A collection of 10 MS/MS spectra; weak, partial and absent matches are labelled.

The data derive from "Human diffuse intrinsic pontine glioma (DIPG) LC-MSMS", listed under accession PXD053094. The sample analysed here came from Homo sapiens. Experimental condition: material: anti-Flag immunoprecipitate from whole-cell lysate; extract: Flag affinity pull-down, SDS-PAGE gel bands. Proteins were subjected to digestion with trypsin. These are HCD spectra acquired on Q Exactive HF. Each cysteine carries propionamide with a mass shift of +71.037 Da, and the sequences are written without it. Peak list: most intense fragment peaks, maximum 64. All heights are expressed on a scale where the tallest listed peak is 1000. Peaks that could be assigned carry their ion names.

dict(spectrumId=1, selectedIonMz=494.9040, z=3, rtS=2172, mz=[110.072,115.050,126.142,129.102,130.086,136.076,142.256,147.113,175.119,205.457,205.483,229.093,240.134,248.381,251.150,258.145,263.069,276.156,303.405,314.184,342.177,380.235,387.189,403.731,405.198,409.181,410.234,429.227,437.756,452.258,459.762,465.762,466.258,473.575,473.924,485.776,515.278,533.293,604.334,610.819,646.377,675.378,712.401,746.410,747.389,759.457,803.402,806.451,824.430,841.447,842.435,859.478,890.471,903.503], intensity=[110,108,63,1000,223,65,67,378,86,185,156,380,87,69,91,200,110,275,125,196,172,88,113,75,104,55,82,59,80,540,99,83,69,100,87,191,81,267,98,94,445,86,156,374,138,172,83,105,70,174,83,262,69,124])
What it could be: unassigned
Neutral mass: 1481.690 Da

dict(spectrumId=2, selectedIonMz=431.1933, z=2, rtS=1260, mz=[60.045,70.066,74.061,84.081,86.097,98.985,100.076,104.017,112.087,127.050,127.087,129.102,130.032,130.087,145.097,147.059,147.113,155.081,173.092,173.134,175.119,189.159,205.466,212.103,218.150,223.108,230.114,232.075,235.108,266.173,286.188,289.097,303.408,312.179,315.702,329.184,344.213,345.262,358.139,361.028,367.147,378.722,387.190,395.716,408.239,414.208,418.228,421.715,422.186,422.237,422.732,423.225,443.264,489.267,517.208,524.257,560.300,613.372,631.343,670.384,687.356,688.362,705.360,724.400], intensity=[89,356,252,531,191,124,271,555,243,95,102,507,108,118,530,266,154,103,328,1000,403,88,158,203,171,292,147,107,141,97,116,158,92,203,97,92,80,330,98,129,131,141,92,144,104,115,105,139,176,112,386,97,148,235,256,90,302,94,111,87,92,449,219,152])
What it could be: unidentified
Neutral mass: 860.372 Da

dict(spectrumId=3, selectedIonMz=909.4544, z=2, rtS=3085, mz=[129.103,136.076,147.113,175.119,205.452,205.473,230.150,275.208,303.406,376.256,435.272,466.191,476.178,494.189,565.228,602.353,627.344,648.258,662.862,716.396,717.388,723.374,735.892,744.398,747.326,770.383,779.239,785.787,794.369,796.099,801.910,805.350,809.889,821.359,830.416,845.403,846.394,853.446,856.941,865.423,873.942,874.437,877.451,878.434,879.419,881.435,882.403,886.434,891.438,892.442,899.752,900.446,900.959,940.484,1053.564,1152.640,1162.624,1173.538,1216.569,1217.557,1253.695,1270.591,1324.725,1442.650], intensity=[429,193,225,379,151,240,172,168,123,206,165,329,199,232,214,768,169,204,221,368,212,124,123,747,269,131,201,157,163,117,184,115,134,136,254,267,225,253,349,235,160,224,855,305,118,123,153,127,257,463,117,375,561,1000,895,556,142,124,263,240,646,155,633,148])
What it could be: unknown
Neutral mass: 1816.894 Da

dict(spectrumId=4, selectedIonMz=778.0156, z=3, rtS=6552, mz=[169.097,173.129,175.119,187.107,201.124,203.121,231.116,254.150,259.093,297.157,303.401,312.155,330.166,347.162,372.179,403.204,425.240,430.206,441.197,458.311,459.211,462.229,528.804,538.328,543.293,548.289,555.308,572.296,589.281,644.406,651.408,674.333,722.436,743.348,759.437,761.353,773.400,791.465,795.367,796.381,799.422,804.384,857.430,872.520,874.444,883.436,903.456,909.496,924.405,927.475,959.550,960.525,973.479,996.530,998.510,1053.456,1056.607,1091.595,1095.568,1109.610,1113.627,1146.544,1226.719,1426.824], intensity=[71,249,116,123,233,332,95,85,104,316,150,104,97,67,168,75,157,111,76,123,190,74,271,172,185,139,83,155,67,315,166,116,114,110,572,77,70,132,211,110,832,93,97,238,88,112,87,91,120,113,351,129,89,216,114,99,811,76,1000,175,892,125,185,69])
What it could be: unidentified
Neutral mass: 2331.025 Da

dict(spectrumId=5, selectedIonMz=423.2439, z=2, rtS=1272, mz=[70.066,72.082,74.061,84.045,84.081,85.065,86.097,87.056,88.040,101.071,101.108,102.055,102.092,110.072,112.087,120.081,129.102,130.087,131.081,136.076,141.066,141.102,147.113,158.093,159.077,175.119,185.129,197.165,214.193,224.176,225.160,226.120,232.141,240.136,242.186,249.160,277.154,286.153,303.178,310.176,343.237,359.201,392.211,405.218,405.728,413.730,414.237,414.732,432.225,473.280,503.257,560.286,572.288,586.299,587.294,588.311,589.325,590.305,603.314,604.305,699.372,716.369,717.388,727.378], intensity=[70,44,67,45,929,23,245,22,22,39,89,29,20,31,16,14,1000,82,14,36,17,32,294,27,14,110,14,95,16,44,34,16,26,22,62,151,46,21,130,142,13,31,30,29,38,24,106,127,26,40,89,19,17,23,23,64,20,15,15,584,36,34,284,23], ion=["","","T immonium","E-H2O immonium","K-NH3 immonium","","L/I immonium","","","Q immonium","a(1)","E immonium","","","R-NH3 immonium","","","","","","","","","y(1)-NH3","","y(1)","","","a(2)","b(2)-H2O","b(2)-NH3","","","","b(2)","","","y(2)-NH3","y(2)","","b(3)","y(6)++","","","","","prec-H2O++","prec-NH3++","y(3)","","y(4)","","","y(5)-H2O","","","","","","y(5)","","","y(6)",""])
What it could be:
1. KLTAEQR | firm
Modifications: none
Matched intensity: 54%
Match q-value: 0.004
Taxon: Homo sapiens
Neutral mass: 844.473 Da

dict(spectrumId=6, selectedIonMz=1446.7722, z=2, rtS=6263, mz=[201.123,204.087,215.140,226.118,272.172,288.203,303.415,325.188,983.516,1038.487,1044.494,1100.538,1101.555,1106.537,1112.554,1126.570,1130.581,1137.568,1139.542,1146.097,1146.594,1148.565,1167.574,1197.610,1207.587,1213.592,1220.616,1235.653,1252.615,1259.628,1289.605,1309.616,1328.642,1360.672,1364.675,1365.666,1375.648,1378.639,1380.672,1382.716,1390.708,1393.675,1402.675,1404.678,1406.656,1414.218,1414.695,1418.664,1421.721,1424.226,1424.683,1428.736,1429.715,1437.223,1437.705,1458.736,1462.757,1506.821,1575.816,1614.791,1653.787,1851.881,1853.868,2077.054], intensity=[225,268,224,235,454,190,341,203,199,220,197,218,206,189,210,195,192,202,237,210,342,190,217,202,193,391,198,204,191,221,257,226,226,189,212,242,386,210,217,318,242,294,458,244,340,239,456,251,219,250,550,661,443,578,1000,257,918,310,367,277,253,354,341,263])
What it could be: no confident match
Neutral mass: 2891.530 Da

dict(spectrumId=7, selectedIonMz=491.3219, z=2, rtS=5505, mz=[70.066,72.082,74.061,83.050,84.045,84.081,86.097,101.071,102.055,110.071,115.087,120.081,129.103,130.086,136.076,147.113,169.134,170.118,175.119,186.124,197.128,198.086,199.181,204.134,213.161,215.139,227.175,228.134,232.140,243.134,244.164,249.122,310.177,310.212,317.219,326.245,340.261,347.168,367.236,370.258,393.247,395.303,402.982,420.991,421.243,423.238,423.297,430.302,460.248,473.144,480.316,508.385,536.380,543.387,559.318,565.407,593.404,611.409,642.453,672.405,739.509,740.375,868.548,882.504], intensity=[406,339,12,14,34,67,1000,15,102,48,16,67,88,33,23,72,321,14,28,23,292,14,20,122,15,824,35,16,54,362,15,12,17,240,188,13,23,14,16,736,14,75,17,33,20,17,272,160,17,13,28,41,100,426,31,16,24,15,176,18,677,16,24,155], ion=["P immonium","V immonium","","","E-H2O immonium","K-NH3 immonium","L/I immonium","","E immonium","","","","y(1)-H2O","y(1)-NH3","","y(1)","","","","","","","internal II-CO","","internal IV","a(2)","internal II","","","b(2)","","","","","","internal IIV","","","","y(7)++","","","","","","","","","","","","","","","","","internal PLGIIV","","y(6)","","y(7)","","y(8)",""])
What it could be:
1. LEPLGIIVK | tentative
Neutral mass: 980.629 Da

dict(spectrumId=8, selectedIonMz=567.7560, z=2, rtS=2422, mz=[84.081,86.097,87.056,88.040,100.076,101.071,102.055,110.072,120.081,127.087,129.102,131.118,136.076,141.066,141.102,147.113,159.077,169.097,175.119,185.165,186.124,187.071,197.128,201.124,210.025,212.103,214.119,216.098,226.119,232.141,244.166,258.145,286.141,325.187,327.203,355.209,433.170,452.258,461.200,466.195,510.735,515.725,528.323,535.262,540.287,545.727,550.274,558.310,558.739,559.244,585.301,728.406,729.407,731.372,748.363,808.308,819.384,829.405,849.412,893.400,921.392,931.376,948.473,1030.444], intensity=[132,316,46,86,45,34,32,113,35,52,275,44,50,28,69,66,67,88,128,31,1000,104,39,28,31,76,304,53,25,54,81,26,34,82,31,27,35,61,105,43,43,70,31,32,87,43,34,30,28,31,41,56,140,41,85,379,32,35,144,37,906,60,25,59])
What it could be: unidentified
Neutral mass: 1133.497 Da

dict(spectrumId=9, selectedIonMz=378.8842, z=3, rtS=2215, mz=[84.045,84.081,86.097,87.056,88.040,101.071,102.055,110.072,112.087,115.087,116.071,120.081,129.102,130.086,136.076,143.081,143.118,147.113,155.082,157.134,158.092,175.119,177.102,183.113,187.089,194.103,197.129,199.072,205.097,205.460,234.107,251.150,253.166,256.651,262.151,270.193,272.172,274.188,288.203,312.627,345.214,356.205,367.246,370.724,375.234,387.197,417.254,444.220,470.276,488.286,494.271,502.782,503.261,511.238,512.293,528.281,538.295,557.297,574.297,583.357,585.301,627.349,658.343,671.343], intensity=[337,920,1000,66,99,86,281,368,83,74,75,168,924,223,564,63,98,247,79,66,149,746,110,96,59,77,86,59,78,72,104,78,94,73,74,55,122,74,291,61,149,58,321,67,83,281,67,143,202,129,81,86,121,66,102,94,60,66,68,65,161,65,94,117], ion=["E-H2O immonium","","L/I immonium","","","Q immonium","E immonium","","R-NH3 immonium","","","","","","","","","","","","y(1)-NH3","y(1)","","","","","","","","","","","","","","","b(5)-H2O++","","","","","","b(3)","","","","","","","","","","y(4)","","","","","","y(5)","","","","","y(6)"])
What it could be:
1. RPLPPAAQER | fair
Neutral mass: 1133.631 Da

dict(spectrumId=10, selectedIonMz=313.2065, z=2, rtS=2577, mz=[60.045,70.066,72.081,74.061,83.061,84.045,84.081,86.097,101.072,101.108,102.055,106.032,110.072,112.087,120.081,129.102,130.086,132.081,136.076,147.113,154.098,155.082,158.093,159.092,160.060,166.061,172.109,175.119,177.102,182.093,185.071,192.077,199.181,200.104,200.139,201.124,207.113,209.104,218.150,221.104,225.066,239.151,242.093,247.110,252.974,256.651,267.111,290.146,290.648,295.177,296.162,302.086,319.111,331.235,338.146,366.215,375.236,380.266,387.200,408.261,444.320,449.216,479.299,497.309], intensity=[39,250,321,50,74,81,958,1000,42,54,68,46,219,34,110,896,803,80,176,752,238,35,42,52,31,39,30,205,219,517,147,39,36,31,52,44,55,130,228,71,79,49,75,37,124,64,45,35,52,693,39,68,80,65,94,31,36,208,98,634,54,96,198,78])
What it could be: unassigned
Neutral mass: 624.398 Da